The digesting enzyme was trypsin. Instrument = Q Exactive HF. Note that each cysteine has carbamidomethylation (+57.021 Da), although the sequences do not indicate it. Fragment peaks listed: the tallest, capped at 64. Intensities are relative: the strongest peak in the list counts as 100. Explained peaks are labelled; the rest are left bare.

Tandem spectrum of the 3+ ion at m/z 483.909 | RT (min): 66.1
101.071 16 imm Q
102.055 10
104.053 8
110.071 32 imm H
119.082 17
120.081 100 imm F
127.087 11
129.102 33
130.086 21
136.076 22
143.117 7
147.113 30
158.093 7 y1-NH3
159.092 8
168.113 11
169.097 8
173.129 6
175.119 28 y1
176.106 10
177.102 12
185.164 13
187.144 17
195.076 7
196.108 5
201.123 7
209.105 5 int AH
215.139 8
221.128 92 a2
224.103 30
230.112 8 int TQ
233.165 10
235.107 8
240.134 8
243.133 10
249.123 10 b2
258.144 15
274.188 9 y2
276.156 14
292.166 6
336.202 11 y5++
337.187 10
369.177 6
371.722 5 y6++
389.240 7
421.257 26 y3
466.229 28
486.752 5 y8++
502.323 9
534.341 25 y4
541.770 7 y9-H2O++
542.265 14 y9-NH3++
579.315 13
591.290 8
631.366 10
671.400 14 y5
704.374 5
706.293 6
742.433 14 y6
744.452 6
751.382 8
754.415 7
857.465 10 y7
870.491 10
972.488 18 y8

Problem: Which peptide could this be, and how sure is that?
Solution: TFTQDDAHIFVR
Assignment confidence: 0.99
Other possibilities: none in contention

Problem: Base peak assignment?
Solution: mz=120.081; ion=imm F; description=the immonium ion of phenylalanine